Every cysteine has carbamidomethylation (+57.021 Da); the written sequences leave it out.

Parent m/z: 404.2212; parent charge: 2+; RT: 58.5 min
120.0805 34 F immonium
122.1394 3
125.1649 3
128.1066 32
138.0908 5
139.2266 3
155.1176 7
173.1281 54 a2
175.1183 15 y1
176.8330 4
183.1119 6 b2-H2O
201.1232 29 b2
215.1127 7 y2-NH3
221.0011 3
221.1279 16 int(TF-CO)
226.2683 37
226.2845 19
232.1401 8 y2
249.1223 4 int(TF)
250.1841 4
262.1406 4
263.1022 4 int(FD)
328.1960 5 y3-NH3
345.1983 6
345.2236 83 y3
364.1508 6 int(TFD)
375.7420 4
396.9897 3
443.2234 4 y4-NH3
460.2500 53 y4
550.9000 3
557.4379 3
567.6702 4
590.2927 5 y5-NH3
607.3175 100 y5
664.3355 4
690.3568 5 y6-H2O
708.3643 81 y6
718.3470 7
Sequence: VTFDIGR (99%)
Modified residues: none
Matched intensity: 76%
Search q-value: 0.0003
From protein: Metallo-beta-lactamase domain-containing protein (CHLRE_10g431400v5, A8IBA2)
Protein positions: 82-88
Taxon: Chlamydomonas reinhardtii
Neutral mass: 806.428 Da
Stretches of unproven order: none

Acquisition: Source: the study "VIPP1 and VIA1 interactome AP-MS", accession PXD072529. The study's record names Synechocystis sp. PCC 6803 and Chlamydomonas reinhardtii. Conditions of this sample: extract: co-immunoprecipitation eluate, in-gel trypsin digest. The protease here was trypsin. Spectra were acquired by HCD fragmentation.